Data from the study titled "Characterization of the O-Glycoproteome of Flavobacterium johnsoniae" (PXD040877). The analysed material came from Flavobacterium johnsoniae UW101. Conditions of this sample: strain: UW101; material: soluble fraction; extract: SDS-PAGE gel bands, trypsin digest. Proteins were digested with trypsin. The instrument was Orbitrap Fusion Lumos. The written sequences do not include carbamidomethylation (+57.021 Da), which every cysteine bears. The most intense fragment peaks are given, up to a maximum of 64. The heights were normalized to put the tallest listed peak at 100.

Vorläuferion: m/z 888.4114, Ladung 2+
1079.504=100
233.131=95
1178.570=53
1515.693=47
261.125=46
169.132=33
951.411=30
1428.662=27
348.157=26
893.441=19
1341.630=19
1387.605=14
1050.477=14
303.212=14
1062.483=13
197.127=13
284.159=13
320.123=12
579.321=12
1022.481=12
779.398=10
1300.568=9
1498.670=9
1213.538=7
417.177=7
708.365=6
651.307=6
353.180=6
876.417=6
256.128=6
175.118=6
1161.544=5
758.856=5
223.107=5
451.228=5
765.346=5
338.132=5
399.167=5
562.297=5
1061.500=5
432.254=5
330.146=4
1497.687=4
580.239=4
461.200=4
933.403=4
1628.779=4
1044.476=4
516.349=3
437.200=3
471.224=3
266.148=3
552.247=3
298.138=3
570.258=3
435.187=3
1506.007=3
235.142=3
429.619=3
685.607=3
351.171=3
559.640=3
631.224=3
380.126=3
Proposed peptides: none found